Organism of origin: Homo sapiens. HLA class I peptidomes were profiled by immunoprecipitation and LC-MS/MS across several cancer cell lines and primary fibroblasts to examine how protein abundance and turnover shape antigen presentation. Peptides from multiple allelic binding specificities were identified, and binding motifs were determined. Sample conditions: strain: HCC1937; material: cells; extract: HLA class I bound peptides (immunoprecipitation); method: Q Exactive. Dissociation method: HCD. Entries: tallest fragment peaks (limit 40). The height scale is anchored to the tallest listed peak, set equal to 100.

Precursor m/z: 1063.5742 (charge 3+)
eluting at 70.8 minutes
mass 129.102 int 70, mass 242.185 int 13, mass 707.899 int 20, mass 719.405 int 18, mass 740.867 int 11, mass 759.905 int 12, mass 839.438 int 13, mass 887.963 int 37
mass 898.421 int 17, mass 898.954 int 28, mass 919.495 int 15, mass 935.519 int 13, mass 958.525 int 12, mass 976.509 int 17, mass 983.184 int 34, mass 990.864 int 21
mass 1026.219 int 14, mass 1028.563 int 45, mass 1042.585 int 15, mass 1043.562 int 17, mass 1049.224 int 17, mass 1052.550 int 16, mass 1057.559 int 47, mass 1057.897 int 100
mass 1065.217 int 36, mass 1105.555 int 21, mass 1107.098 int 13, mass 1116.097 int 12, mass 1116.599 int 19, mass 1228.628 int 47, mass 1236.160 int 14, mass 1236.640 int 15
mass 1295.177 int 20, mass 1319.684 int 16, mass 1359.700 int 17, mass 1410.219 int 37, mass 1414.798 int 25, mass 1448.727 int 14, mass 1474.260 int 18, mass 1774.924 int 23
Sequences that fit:
* LKKTETQEKNTLPTKETIEQEKRSEIS (90%)
Elemental formula: C135H234N38O50 | Monoisotopic mass: 3187.6936 Da | Error: +2.2 ppm | Intensity explained: 59% | Backbone bonds with an ion: 12 of 26 | Source protein: Thymosin beta-10 (TMSB10, P63313) | Position in protein: 18-44 | Taxon: Homo sapiens
Assignments: precursor-17^3 = 1057.897; precursor-18^3 = 1057.559; y24^2 = 1410.219; y15^2 = 887.963; y25^3 = 983.184; b12 = 1414.798; y15 = 1774.924; y9 = 1105.555; y22^2 = 1295.177; b12^2 = 707.899; y19^2+i = 1116.599; y25^2 = 1474.260; y6 = 719.405; y23^2 = 1359.700; y8 = 976.509; y11 = 1319.684; b18^2 = 1042.585; y12 = 1448.727; b16^2 = 935.519; y14^2 = 839.438; b19^2 = 1107.098; b2 = 242.185; y19^2 = 1116.097; b8 = 958.525